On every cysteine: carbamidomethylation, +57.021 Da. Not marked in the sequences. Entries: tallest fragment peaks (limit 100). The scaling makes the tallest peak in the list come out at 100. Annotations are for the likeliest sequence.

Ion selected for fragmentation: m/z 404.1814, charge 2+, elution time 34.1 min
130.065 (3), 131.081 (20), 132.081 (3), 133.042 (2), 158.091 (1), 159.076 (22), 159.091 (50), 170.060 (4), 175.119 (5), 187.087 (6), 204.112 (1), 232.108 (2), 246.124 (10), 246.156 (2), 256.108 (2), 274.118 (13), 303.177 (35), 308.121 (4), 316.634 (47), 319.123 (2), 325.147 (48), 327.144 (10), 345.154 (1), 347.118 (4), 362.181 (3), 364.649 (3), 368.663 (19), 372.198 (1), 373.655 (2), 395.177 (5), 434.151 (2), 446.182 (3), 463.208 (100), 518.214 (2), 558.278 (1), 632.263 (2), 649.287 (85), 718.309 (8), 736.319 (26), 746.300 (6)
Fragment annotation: 175.12 [y1], 246.16 [y2], 303.18 [y3], 463.21 [y4], 232.11 [y4 2+], 649.29 [y5], 325.15 [y5 2+], 736.32 [y6], 368.66 [y6 2+], 159.08 [b2], 345.15 [b3], 158.09 [y1-NH3], 446.18 [y4-NH3], 632.26 [y5-NH3], 316.63 [y5-NH3 2+], 718.31 [y6-H2O], 327.14 [b3-H2O], 131.08 [a2], 395.18 [precursor-H2O 2+], 246.12 [internal SW-CO], 256.11 [internal SW-H2O], 274.12 [internal SW], 319.12 [internal WC-CO], 347.12 [internal WC], 434.15 [internal SWC], 133.04 [immonium C(cam)], 159.09 [immonium W]
First choice: ASWCGAR, 99%
Modified residues: only the fixed ones | Calculated monoisotopic mass: 806.3494 Da | Explained intensity: 93% | Backbone bonds with an ion: 6 of 6 | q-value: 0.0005 | Protein: Uncharacterized J domain-containing protein C4H3.01 (SPAC4H3.01, Q10209) | Protein positions: 311-317 | Precursor neutral mass: 806.348 Da

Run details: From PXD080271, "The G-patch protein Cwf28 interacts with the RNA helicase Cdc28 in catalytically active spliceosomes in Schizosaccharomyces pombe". This one is from Schizosaccharomyces pombe. Experimental condition: strain: h- cwf28-TAP::KanMX4; genotype: Cwf28 C-terminally TAP-tagged; material: tandem affinity purification eluate from cells; treatment: bait: Cwf28-TAP; medium: YE + 5S, 32 °C; extract: tandem affinity purification, tryptic digest. Protein digestion was performed with trypsin. Acquisition details: instrument LTQ Orbitrap Elite, fragmentation HCD.